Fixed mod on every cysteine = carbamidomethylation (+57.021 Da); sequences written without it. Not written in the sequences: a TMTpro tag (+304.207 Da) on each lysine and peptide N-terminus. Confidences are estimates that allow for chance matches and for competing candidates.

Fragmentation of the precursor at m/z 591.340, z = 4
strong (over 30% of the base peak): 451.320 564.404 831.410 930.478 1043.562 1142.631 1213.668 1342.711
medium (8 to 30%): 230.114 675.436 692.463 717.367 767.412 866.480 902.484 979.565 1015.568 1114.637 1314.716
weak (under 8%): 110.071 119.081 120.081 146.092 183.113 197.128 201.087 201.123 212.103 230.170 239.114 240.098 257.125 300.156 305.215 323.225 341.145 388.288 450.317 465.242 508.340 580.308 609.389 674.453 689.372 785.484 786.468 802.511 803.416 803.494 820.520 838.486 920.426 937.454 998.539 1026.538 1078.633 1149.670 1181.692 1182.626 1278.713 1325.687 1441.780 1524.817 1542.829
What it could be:
* M[Oxidation]QHNVLVAEVTQQLK, 0.99
Modified residues: oxidation on M1 | Explained intensity: 91% | Bonds covered: 13 of 14 | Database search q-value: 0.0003 | Measured neutral mass: 2361.331 Da | Order taken from the database: M1-Q2
Interpreted peaks: 930.478 = b_5, 1043.562 = b_6, 451.320 = y_1, 1342.711 = b_9, 1142.631 = b_7, 1213.668 = b_8, 831.410 = b_4, 564.404 = y_2, 902.484 = a_5, 692.463 = y_3, 866.480 = b_5-CH4SO, 1015.568 = a_6, 675.436 = y_3-NH3, 979.565 = b_6-CH4SO, 767.412 = b_4-CH4SO, 1114.637 = a_7, 717.367 = b_3, 1314.716 = a_9, 230.114 = int. TQ, 1278.713 = b_9-CH4SO, 1524.817 = b_11-H2O, 674.453 = y_3-H2O, 803.494 = y_4-NH3, 1441.780 = b_10, 1078.633 = b_7-CH4SO, 689.372 = a_3, 803.416 = a_4, 1542.829 = b_11, 802.511 = y_4-H2O, 110.071 = H immonium, 305.215 = intact tag, 1149.670 = y_7, 201.087 = int. AE, 183.113 = int. VT-H2O, 212.103 = int. TQ-H2O, 1026.538 = b_6-NH3, 580.308 = b_2, 820.520 = y_4, 201.123 = int. VT, 257.125 = int. QQ, 300.156 = int. VAE, 1325.687 = b_9-NH3

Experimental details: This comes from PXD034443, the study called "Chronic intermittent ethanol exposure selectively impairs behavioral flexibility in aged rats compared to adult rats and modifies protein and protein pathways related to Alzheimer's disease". The origin of the sample is Rattus norvegicus. Conditions of this sample: material: hippocampus; time: young adult (8 weeks old at start); tmt mix: ethanol gavage and water gavage rats; fraction: 5. The protein sample was treated with trypsin for digestion. Data acquired on Q Exactive HF.